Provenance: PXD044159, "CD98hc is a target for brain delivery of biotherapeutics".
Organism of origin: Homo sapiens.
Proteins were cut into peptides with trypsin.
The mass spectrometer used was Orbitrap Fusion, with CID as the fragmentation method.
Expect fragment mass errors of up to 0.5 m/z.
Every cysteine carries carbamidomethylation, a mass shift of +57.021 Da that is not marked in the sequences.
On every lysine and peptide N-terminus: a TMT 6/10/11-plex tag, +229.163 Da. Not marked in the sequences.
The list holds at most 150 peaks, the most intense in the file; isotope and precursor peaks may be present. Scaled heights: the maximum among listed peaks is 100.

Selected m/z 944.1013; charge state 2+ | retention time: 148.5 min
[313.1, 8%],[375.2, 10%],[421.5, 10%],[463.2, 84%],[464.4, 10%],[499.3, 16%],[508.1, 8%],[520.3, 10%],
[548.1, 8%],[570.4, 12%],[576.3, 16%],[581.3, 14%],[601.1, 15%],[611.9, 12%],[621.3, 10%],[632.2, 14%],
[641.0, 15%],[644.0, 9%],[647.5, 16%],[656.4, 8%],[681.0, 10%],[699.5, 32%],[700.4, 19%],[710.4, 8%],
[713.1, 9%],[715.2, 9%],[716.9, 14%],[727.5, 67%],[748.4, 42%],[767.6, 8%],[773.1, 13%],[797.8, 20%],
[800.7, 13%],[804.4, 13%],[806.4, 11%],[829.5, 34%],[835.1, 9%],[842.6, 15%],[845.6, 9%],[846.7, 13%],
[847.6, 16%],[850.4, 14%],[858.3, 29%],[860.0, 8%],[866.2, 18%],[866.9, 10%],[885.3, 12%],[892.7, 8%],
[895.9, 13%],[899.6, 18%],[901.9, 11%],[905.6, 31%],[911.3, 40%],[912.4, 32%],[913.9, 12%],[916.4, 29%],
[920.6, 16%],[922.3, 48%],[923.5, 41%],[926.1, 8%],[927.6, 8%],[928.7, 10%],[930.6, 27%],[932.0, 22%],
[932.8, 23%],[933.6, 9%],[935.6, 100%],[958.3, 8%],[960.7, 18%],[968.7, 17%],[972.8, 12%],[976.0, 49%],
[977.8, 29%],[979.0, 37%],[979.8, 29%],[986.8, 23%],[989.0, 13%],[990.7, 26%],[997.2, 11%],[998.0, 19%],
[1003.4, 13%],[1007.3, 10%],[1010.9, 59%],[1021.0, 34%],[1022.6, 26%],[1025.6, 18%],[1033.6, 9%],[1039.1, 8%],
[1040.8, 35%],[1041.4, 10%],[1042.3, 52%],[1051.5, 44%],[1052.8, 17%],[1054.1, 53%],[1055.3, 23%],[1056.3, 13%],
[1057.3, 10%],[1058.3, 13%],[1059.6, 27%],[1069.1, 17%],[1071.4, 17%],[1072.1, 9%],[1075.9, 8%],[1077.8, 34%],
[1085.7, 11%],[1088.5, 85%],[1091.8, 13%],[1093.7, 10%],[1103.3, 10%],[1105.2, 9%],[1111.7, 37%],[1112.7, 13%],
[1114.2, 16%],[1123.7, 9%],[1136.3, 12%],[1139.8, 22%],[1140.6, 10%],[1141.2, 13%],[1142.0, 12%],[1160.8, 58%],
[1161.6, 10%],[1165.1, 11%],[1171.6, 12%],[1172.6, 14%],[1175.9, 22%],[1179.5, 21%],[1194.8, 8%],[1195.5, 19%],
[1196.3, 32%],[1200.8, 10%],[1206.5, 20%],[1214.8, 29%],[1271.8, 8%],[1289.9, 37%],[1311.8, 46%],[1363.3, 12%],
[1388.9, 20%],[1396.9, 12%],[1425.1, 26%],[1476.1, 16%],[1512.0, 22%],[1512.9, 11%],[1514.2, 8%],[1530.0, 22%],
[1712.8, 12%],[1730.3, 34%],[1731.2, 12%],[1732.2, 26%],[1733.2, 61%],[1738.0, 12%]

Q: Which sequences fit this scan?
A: IRVESLLVTAISK, 99%

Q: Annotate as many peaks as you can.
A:
463.2  y2
499.3  b2
576.3  y3
581.3  b3-NH3 or y9++
647.5  y4
656.4  b10++
699.5  a4
710.4  b4-NH3
727.5  b4
748.4  y5
847.6  y6
927.6  b6
960.7  y7
1040.8  b7
1139.8  b8
1140.6  b8 13C
1160.8  y9
1271.8  y10-H2O
1289.9  y10
1311.8  b10
1388.9  y11
1425.1  b11
1512.0  b12
1512.9  b12 13C

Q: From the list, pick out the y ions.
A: y2, y3, y4, y5, y6, y7, y9, y10 and y11.

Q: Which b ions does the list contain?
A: b2, b4, b6, b7, b8, b10, b11 and b12.

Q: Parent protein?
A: ATP-dependent RNA helicase DHX15 (DHX15, O43143), residues 451 to 463.

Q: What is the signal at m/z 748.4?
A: Peak m/z 748.4 -> y5: the last 5 residues (TAISK), charge 1+.